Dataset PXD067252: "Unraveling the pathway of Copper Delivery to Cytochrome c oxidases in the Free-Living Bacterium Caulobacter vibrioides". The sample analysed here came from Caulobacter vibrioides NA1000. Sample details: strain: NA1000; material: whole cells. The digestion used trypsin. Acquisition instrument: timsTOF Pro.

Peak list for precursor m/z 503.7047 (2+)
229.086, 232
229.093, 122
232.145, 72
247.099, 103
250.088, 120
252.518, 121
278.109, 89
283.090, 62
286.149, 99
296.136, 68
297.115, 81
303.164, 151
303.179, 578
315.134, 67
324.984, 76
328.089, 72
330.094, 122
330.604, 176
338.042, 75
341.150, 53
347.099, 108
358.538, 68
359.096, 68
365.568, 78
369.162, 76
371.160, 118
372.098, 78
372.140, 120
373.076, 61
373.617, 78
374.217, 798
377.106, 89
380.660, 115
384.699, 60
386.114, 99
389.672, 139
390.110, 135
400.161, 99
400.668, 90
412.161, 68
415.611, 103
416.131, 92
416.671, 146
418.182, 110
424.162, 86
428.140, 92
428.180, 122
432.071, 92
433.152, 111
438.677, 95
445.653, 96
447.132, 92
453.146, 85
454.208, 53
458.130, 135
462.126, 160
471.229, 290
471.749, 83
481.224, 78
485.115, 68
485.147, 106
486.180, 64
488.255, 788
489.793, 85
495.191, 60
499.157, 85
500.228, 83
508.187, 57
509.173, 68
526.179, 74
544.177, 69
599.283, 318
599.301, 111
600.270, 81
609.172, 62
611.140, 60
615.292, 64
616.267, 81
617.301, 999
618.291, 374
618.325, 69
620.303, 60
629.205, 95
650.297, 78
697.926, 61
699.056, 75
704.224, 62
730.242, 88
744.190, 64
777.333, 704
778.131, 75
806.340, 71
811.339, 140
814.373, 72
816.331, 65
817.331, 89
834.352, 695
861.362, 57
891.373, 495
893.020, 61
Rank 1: N[+0.9840]GGC[+57.0215]ENAAGR, probability 99%
Modified residues: deamidation on N1 and carbamidomethylation on C4
Monoisotopic mass: 1005.3934 Da
Precursor mass error: +1.4 ppm
Explained intensity: 46%
Bond coverage: 7 of 9
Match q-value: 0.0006
Species: Caulobacter vibrioides
Ion assignments: y3-NH3 = 286.15, y3 = 303.18, b4-H2O = 372.10, b4-NH3 = 373.08, y4 = 374.22, y7-NH3++ = 380.66, b4 = 390.11, y5-NH3 = 471.23, y5 = 488.26, parent-NH3++ = 495.19, y6-H2O = 599.28, y6-NH3 = 600.27, y6 = 617.30, b7 = 704.22, y7 = 777.33, y8-H2O = 816.33, y8-NH3 = 817.33, y8 = 834.35, y9 = 891.37